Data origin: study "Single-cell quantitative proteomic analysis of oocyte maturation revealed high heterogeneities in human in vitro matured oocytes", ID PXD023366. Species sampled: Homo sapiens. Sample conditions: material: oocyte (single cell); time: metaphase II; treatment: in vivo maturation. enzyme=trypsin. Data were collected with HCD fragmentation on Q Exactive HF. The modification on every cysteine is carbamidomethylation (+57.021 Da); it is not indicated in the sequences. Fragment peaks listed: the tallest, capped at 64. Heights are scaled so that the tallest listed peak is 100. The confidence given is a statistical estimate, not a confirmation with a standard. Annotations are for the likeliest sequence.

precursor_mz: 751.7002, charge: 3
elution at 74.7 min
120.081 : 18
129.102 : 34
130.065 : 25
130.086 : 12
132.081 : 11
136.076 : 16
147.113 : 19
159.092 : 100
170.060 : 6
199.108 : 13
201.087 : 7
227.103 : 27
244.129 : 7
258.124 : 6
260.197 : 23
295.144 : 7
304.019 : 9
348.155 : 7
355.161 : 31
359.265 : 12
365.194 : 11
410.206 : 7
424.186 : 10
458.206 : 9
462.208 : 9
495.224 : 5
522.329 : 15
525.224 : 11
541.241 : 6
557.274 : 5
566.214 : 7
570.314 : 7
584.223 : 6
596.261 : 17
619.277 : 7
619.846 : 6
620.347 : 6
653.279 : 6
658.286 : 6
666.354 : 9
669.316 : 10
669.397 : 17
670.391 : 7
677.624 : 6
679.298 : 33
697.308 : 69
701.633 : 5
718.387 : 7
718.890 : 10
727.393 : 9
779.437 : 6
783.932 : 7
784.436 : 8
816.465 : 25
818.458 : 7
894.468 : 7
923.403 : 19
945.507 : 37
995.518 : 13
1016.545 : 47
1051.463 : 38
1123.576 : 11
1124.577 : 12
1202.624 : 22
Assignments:
- imm(F), 120.081
- y1-18, 129.102
- y1-17, 130.086
- imm(Y), 136.076
- y1, 147.113
- imm(W), 159.092
- internal TP, 199.108
- internal AE, 201.087
- internal PE, 227.103
- internal WA, 258.124
- y2, 260.197
- internal FF, 295.144
- internal AEF, 348.155
- internal PEQ, 355.161
- y3, 359.265
- b4, 365.194
- internal FYV, 410.206
- internal EFF, 424.186
- internal FFY, 458.206
- b9^2, 462.208
- internal AEFF, 495.224
- y4, 522.329
- b5, 525.224
- internal PEQW, 541.241
- internal FFYV, 557.274
- b6, 596.261
- b11^2, 619.277
- a7, 669.316
- y5, 669.397
- b7-18, 679.298
- b7, 697.308
- y6, 816.465
- b9, 923.403
- y7, 945.507
- y8, 1016.545
- b10, 1051.463
- y9, 1202.624
Proposed sequence: LGGHCATPEQWAEFFYVLK
Confidence: almost certain, 99%
Precursor error: +2.8 ppm; Intensity explained: 77%; Bonds covered: 14 of 18; From protein: NACHT, LRR and PYD domains-containing protein 7 (NLRP7, Q8WX94); Protein positions: 768-786; Taxon: Homo sapiens; Neutral mass: 2252.079 Da; Order not fixed by the main ion series: L1-H4, P8-E9
Probable co-eluting peptide: KAPPPLAAALAHEAVSQLLQTDLSEFRK, 4+, precursor 751.17. Ions: y5 666.354, y6 779.437, y7 894.468, y8 995.518, y9 1123.576